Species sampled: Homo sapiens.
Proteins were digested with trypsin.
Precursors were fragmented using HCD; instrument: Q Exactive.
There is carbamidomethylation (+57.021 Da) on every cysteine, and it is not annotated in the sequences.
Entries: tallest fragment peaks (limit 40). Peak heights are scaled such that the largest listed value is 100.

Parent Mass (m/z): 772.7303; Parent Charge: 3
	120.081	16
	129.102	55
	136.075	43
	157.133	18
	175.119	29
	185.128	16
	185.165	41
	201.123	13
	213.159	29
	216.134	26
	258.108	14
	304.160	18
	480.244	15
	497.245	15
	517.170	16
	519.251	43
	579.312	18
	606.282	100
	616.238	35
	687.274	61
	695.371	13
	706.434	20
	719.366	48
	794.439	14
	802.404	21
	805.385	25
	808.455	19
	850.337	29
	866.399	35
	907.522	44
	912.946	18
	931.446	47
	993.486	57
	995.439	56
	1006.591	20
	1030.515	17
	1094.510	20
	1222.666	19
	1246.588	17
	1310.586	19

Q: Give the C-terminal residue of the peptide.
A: R, that is, arginine.

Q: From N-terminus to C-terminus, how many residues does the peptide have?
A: Peptide length = 21 residues.

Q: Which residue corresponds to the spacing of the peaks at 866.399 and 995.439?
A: The observed gap, 129.040, agrees with the residue mass of glutamate (E), 129.043.

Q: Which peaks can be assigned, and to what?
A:
175.119: y1+
185.165: a2+
201.123: int. LS
213.159: b2+
216.134: int. SK
258.108: int. QE
304.160: y2+
480.244: int. PPEGV
519.251: y4+
579.312: int. PPEGVV
606.282: y5+
719.366: y6+
802.404: y7-CH4SO+
808.455: b8+
866.399: y7+
907.522: b9+
931.446: y8-CH4SO+
995.439: y8+
1006.591: b10+
1030.515: y9-CH4SO+
1094.510: y9+
1222.666: b12+
1246.588: y11-CH4SO+
1310.586: y11+

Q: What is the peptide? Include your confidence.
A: VLSKPPEGVVSEVEM[Oxidation]LSSQER (confidence 0.99)